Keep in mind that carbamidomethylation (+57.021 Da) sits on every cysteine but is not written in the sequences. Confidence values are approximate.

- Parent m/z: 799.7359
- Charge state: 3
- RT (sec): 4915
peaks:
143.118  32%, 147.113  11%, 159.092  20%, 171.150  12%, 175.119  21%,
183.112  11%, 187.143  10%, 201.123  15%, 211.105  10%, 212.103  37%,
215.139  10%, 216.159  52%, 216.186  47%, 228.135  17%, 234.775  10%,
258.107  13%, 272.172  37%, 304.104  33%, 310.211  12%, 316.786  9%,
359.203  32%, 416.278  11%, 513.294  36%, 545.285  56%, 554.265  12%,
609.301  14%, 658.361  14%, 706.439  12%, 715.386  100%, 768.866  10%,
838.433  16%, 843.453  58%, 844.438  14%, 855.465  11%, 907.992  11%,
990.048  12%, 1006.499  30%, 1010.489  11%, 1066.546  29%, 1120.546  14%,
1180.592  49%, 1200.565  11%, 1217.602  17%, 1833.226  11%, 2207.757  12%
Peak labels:
143.12  a2+
159.09  imm W
175.12  y1+
212.10  internal NP
272.17  y2+
359.20  y3+
513.29  b4+
545.29  y4+
554.27  internal PPMID
609.30  y10++
658.36  y5+
715.39  y6+
768.87  b13-H2O++
838.43  b7+
843.45  y7+
1006.50  y8+
1066.55  b9+
1120.55  y9+
1180.59  b10+
1200.57  y10-NH3+
1217.60  y10+
Shortlist: {"GIWRPPMIDNPNYQGIWSPR": "99%"}
Modified residues: none | Mass error: +0.4 ppm | Bonds covered: 13 of 19 | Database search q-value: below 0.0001 | Precursor neutral mass: 2396.186 Da

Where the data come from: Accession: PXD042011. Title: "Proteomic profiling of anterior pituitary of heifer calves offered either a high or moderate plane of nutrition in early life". Species sampled: Bos taurus. Recorded for this sample: material: anterior pituitary; time: 21 weeks of age. The digest was prepared with trypsin. Tandem mass spectra were obtained on Q Exactive HF by means of HCD fragmentation.